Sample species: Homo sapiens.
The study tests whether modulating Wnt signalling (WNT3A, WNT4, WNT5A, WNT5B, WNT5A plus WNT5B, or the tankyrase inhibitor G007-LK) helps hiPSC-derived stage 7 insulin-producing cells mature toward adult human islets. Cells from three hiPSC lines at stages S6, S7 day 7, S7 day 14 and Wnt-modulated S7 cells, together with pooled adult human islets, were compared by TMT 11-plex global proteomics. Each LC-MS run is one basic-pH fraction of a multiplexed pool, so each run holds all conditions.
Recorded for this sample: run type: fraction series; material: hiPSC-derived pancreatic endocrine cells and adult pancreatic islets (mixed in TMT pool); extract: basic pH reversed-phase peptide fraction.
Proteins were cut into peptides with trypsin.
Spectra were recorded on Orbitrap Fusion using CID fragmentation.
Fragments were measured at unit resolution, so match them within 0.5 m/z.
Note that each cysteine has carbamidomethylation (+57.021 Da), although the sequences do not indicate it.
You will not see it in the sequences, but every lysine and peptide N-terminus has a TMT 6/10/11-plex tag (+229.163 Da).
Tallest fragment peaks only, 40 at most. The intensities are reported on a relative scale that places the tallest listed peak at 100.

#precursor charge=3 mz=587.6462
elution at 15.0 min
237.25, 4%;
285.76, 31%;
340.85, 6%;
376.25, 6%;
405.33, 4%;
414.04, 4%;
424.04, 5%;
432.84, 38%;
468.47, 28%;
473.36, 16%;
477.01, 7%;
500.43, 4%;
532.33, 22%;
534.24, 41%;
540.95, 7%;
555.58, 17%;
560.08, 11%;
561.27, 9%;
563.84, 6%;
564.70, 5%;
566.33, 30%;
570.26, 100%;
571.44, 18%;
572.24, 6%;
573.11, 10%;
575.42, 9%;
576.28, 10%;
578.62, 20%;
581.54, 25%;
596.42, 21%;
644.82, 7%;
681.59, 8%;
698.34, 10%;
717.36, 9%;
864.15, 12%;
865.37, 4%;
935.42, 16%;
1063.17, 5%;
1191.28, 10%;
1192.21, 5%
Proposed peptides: {"TEEQM[Oxidation]AQQPPK": 0.99}
Formula: C69[13C]8H127N17[15N]2O25S; Backbone bonds with an ion: 7 of 10; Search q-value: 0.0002; Protein match: GRAM domain-containing protein 4 (GRAMD4, Q6IC98); Position in protein: 136-146; Taxon: Homo sapiens; Order not shown by the fragments: T1-Q4
Fragment matches: y2++ (237.25) | y3++ (285.76) | y1+ (376.25) | y5++ (414.04) | b5++ (432.84) | b6++ (468.47) | y2+ (473.36) | b7++ (532.33) | y3+ (570.26) | y3+ iso1 (571.44) | prec-H2O+++ (581.54) | b8++ (596.42) | b9++ (644.82) | y4+ (698.34) | b4+ (717.36) | b5+ (864.15) | b6+ (935.42) | b7+ (1063.17) | b8+ (1191.28) | b8+ iso1 (1192.21)